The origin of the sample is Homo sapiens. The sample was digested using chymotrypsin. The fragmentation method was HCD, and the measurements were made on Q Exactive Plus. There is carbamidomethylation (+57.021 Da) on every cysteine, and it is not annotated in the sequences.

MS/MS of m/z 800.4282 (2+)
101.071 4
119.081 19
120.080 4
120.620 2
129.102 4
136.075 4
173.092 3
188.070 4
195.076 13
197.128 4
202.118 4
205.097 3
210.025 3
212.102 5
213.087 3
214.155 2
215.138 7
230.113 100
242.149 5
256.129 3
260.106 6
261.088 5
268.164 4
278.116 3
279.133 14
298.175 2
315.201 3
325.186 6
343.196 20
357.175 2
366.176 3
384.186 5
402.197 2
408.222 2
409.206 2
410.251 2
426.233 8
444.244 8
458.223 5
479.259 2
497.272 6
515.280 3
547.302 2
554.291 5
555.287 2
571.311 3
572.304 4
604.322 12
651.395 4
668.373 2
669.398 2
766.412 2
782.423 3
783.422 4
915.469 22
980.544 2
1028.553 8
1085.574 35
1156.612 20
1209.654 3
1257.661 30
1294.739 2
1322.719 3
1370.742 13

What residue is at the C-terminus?
M = methionine.

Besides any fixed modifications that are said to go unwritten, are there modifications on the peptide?
No, there is none to report.

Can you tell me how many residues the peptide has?
Residue count: 15.

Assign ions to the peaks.
* 278.12 = y2
* 547.30 = y4
* 604.32 = y5
* 915.47 = y8
* 1028.55 = y9
* 1085.57 = y10
* 1156.61 = y11
* 1257.66 = y12
* 1370.74 = y13
* 230.11 = b2
* 343.20 = b3
* 444.24 = b4
* 515.28 = b5
* 572.30 = b6
* 1209.65 = b12
* 260.11 = y2-18
* 261.09 = y2-17
* 783.42 = y7-17
* 212.10 = b2-18
* 213.09 = b2-17
* 325.19 = b3-18
* 426.23 = b4-18
* 497.27 = b5-18
* 554.29 = b6-18
* 202.12 = a2
* 315.20 = a3
* 173.09 = internal TA
* 197.13 = internal PV
* 214.16 = internal QI-28
* 215.14 = internal IT
* 242.15 = internal QI
* 357.18 = internal AGLD
* 410.25 = internal PVGR
* 651.40 = internal PVGRIQ
* 101.07 = imm. Q

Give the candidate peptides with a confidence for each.
TQITAGLDPVGRIQM (secure, 99%)